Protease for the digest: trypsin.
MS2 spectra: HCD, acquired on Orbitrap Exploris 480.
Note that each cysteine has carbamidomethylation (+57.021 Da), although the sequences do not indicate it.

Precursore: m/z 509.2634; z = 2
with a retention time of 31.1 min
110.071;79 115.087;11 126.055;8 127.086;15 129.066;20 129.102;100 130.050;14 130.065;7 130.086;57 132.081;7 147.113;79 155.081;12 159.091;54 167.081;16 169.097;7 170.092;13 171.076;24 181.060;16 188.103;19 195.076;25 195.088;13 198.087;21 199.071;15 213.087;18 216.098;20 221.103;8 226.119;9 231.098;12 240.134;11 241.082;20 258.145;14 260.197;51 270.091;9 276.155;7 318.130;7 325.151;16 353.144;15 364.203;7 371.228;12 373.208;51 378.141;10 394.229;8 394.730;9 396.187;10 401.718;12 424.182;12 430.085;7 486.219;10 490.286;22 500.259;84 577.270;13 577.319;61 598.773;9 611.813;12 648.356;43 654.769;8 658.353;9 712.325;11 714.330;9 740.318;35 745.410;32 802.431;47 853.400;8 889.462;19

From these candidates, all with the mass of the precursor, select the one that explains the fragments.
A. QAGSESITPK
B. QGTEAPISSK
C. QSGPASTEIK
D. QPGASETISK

Best fit: C
In terms of matched b and y ions, the counts are 2 for A, 2 for B, 11 for C and 4 for D.

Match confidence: almost certain, 99%
Explained peaks: 127.086 int GP-CO; 129.102 y1-H2O; 130.086 y1-NH3; 147.113 y1; 155.081 int GP; 169.097 int PA; 188.103 a2; 198.087 b2-H2O; 199.071 b2-NH3; 213.087 int TE-H2O; 216.098 b2; 226.119 int GPA; 231.098 int TE; 260.197 y2; 318.130 int STE; 353.144 b4-NH3; 364.203 y7-H2O 2+; 371.228 y3-H2O; 373.208 y7 2+; 401.718 y8 2+; 424.182 b5-NH3; 486.219 int PASTE; 490.286 y4; 500.259 p-H2O 2+; 577.319 y5; 648.356 y6; 740.318 b8-H2O; 745.410 y7; 802.431 y8; 853.400 b9-H2O; 889.462 y9